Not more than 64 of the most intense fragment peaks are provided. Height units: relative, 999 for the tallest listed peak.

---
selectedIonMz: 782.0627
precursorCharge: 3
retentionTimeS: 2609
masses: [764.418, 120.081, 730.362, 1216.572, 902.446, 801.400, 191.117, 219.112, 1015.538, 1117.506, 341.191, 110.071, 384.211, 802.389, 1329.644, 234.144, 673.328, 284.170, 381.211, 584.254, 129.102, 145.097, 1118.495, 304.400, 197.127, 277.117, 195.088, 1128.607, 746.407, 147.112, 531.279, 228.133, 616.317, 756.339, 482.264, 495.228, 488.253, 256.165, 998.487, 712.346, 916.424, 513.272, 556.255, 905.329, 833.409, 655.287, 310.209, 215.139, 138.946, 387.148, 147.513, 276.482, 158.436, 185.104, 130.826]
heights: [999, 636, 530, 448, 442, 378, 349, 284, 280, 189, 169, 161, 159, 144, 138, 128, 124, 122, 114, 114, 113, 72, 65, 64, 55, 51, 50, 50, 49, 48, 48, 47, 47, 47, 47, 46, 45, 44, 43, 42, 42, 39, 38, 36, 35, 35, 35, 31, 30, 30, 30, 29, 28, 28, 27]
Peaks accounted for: 110.071 = Imm-H, 120.081 = Imm-F, 129.102 = y1-H2O, 147.112 = y1, 191.117 = a2, 195.088 = int. GH, 197.127 = int. LT-H2O, 215.139 = int. LT, 219.112 = b2, 228.133 = int. NL, 277.117 = int. FE, 284.170 = y2, 341.191 = y3, 488.253 = y4, 495.228 = b4, 616.317 = y6, 730.362 = y8, 801.400 = y9, 902.446 = y10, 916.424 = b8, 998.487 = y11-NH3, 1015.538 = y11, 1117.506 = b10, 1128.607 = y12, 1216.572 = b11, 1329.644 = b12
Proposed peptide: AFFENLGHSNVILTAGGGAFGHK, probability 0.99
Mods: none | Elemental formula: C107H158N30O30 | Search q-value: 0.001 | Cleavage: one end was not made by the enzyme

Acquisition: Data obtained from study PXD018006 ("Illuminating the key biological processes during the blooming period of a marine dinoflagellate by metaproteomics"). The sample was obtained from Prorocentrum donghaiense. Experimental condition: material: cells (field phytoplankton); setting: coastal sea, dinoflagellate bloom area; extract: tryptic peptides, high-pH reversed-phase fraction. Protease: trypsin. Spectra were acquired by HCD fragmentation; the instrument was Q Exactive HF.